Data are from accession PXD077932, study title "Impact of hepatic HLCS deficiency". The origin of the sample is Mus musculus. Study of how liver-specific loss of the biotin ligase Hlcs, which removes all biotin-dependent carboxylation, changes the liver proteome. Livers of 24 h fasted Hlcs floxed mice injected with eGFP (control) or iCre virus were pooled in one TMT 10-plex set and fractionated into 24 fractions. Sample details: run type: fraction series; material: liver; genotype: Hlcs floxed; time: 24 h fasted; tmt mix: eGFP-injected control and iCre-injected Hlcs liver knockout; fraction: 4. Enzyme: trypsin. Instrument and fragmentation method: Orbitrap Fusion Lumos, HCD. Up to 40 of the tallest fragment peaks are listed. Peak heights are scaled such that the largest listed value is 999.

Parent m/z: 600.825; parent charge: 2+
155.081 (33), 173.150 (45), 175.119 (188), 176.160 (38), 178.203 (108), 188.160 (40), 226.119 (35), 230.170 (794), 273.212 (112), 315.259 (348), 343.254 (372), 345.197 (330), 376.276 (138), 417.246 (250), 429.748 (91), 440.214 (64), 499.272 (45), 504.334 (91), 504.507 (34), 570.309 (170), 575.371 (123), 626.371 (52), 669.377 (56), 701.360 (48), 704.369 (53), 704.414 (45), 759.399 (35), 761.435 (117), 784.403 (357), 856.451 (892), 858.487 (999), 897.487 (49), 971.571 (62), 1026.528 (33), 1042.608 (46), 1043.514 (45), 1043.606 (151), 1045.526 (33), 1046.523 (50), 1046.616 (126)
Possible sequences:
1) (tmt)-DPGAVDLER (0.99)
Elemental formula: C48[13C]4H86N13[15N]O18; Calculated mass: 1199.6349 Da; Matched intensity: 49%; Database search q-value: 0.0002; Source protein: MIF4G domain-containing protein (Mif4gd, Q3UBZ5); Position in protein: 28-36; Taxon: Mus musculus
Fragment assignments: y1 = 175.12, PGA internal = 226.12, whole tag = 230.17, b1 = 345.20, y3 = 417.25, PGAVD internal = 440.21, b3 = 499.27, b4 = 570.31, b5 = 669.38, y7 = 759.40, b6 = 784.40, y8 = 856.45, b7 = 897.49, b8 = 1026.53
Further peaks fit a co-eluting peptide: (tmt)-LPGEAQK(tmt) (2+), giving y1 = 376.28, y2 = 504.33, y3 = 575.37, b4 = 626.37, y4 = 704.41, y5 = 761.44, y6 = 858.49